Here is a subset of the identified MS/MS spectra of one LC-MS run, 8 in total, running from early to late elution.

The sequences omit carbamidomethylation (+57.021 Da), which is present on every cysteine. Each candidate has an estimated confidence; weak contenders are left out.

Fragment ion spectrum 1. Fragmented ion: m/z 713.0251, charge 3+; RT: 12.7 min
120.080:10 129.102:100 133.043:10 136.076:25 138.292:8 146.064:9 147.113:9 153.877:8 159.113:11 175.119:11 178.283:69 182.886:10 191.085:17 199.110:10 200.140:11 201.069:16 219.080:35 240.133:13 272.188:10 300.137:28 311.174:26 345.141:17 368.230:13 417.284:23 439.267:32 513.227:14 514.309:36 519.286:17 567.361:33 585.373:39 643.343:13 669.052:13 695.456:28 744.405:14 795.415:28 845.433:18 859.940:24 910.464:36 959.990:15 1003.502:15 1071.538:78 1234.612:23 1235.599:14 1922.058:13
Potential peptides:
1. MSVTEGGIKYPETTEGGRPK, probability 99%
Assigned peaks: y1+ 147.113 | y5+ 514.309 | y6+ 643.343 | y7+ 744.405 | y8+ 845.433 | y10+ 1071.538 | y11+ 1234.612 | y15++ 795.415 | y16++ 859.940 | y17++ 910.464 | y18++ 959.990 | y19++ 1003.502 | b2+ 219.080 | y1-H2O+ 129.102 | b2-H2O+ 201.069 | b3-H2O+ 300.137 | a2+ 191.085 | int TEGG 345.141 | imm Y 136.076

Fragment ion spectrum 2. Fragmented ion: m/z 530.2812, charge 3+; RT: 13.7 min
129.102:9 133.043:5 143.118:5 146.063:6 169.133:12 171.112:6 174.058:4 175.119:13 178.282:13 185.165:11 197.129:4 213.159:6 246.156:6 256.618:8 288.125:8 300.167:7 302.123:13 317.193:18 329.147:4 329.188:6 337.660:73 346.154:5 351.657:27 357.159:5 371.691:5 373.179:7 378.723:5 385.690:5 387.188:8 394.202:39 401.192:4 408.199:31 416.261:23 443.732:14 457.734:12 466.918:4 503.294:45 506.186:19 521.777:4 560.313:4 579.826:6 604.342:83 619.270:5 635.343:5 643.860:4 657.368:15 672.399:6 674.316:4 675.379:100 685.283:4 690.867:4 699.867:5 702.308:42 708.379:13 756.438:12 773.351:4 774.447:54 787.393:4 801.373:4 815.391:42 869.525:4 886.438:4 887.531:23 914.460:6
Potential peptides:
1. CGKCPVLVATSVAAR, probability 99%
Assigned peaks: y1+ 175.119 | y2+ 246.156 | y3+ 317.193 | y4+ 416.261 | y5+ 503.294 | y6+ 604.342 | y7+ 675.379 | y8+ 774.447 | y9+ 887.531 | b3+ 346.154 | b4+ 506.186 | b5++ 302.123 | b6+ 702.308 | b6++ 351.657 | b7+ 815.391 | b7++ 408.199 | b8+ 914.460 | b8++ 457.734 | y3-NH3+ 300.167 | y7-H2O+ 657.368 | y7-H2O++ 329.188 | y8-H2O+ 756.438 | y8-H2O++ 378.723 | y9-H2O+ 869.525 | b6-NH3+ 685.283 | a1+ 133.043 | a6+ 674.316 | a7+ 787.393 | int VA-CO 143.118 | int PV-CO 169.133 | int VA 171.112 | int VL-CO 185.165 | int PV 197.129 | int VL 213.159 | int CPV 357.159

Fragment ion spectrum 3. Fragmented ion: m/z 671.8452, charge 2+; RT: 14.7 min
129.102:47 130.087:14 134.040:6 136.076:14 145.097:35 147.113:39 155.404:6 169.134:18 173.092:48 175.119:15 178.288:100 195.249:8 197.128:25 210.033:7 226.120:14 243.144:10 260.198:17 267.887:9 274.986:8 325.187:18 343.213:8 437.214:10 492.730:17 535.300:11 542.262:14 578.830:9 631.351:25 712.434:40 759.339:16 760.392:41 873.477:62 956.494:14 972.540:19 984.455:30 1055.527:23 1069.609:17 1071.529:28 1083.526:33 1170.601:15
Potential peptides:
1. TAVDDEPLNLQK, probability 90%
Assigned peaks: y1+ 147.113 | y6+ 712.434 | y8+ 956.494 | y9+ 1071.529 | y10+ 1170.601 | b2+ 173.092 | y1-H2O+ 129.102 | y1-NH3+ 130.087 | a2+ 145.097 | int PLN 325.187

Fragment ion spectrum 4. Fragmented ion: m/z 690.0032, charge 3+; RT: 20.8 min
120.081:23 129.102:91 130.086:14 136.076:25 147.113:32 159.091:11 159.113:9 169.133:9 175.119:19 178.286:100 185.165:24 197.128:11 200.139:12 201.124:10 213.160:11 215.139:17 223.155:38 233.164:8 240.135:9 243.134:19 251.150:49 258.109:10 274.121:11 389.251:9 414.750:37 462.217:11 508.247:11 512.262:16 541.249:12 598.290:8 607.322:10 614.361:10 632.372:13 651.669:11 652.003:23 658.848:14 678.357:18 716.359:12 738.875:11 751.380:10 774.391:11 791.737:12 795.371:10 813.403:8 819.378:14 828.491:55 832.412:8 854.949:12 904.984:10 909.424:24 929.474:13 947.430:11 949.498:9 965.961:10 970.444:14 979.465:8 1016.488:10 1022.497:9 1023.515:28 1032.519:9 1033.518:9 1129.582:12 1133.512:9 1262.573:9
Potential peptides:
1. HLAGEVAKEWQELDDAEK, probability 99%
Assigned peaks: y1+ 147.113 | y4+ 462.217 | y7+ 819.378 | y8+ 947.430 | y9+ 1133.512 | y10+ 1262.573 | y16++ 909.424 | y17++ 965.961 | b2+ 251.150 | b5+ 508.247 | b6+ 607.322 | b7+ 678.357 | y1-H2O+ 129.102 | y1-NH3+ 130.086 | b14-NH3++ 795.371 | a2+ 223.155 | int AGE 258.109 | imm W 159.091

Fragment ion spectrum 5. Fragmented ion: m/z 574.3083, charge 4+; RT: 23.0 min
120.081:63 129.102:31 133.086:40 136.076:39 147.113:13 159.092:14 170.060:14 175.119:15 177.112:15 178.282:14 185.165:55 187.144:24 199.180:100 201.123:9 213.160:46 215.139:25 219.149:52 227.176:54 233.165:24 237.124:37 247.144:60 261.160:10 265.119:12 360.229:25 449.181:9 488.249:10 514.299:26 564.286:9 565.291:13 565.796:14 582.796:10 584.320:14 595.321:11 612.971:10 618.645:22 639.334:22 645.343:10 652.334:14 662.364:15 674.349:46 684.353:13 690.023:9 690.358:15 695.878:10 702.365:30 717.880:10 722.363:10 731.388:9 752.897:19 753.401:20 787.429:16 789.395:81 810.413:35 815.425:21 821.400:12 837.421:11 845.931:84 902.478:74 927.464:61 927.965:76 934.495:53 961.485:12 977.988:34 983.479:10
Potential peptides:
1. LLLTYADNILRNPSDEKYR, probability 99%
Assigned peaks: y1+ 175.119 | y4+ 595.321 | y9++ 582.796 | y10++ 639.334 | y11++ 695.878 | y12++ 752.897 | y13++ 810.413 | y14++ 845.931 | y14+++ 564.286 | y15++ 927.464 | y15+++ 618.645 | y16++ 977.988 | y16+++ 652.334 | y17+++ 690.023 | b2+ 227.176 | y14-NH3++ 837.421 | a2+ 199.180 | imm Y 136.076 | y17+++ 13C 690.358 | y12++ 13C 753.401 | y15++ 13C 927.965

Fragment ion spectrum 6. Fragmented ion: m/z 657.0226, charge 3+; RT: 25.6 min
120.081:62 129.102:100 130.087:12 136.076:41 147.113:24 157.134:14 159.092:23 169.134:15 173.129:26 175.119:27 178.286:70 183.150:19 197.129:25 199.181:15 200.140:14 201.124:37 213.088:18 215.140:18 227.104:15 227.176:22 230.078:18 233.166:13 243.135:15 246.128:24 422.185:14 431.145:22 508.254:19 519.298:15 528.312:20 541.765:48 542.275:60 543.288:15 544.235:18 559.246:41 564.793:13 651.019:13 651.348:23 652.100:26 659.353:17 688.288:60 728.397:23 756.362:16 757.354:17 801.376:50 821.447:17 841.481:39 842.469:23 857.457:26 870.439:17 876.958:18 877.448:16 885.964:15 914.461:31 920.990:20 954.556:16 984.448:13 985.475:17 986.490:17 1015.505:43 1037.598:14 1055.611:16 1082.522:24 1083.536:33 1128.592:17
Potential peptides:
1. KAQIEASIITLLEHCSR, probability 99%
Assigned peaks: y1+ 175.119 | y3+ 422.185 | y4+ 559.246 | y5+ 688.288 | y6+ 801.376 | y7+ 914.461 | y8+ 1015.505 | y8++ 508.254 | y9+ 1128.592 | y9++ 564.793 | y14++ 821.447 | y16++ 920.990 | b2+ 200.140 | b7+ 728.397 | b8+ 841.481 | b9+ 954.556 | b10+ 1055.611 | b10++ 528.312 | y15-NH3++ 876.958 | b10-H2O+ 1037.598 | b10-H2O++ 519.298 | prec-H2O+++ 651.019 | prec-NH3+++ 651.348

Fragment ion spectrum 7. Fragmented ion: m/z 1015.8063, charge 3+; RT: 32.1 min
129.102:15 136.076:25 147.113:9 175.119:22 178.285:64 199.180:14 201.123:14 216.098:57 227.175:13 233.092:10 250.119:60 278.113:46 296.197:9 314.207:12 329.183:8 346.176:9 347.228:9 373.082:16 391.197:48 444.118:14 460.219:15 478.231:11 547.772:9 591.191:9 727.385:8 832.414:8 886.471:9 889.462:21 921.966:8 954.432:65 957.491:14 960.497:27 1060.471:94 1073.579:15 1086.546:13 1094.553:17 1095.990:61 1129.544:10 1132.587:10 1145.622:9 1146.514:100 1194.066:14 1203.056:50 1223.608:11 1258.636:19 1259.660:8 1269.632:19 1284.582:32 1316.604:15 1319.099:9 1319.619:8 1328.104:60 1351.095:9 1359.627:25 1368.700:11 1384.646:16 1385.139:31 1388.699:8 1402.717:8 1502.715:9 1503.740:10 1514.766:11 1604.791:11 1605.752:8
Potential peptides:
1. NYLSYLTAPDYSAFETDIMRNEFER, probability 90%
Assigned peaks: y1+ 175.119 | y8++ 547.772 | y15++ 954.432 | y17++ 1060.471 | y18++ 1095.990 | y19++ 1146.514 | y20++ 1203.056 | y21++ 1284.582 | y22++ 1328.104 | y23++ 1384.646 | b2+ 278.113 | b3+ 391.197 | b4+ 478.231 | y22-H2O++ 1319.099 | b4-H2O+ 460.219 | a2+ 250.119 | int LS 201.123 | imm Y 136.076 | y23++ 13C 1385.139
Likely also present: LISLTDENALAGNEELTVK (2+, m/z 1015.54): y1+ 147.113 | b2+ 227.175 | b3+ 314.207 | y3+ 347.228 | y8+ 889.462 | b9+ 957.491 | y9+ 960.497 | y10+ 1073.579

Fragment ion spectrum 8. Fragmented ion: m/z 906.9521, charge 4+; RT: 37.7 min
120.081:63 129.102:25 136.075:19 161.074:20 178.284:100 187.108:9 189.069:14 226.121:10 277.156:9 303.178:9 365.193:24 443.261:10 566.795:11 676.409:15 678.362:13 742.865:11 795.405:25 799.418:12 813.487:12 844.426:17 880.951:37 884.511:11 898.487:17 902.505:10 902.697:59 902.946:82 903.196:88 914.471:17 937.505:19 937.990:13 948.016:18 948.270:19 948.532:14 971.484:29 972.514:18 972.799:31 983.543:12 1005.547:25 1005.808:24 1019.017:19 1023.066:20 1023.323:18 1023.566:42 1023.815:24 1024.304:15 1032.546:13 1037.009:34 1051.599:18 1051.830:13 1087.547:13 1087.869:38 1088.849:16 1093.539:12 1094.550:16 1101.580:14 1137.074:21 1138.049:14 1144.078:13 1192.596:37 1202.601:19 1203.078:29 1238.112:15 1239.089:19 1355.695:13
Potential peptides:
1. QVHPDTGISSKAMSIMNSFVTDIFERIASEASR, probability 90%
Assigned peaks: y16++ 914.471 | y17++ 971.484 | y18++ 1037.009 | y19++ 1093.539 | y20++ 1137.074 | y21++ 1202.601 | y22++ 1238.112 | y30+++ 1087.547 | b3+ 365.193 | b11-H2O++ 566.795 | prec-NH3++++ 902.697 | imm F 120.081 | prec-NH3++++ 13C 902.946 | prec-NH3++++ 13C2 903.196

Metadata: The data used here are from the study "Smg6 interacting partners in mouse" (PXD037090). The sample is from Mus musculus. Sample conditions: material: chromatoid body from testis; genotype: control (Smg6 floxed, Ngn3-Cre negative); extract: DDX4 immunoprecipitation (chromatoid body isolation). The peptides result from digestion with trypsin. Acquired on LTQ Orbitrap Elite with HCD.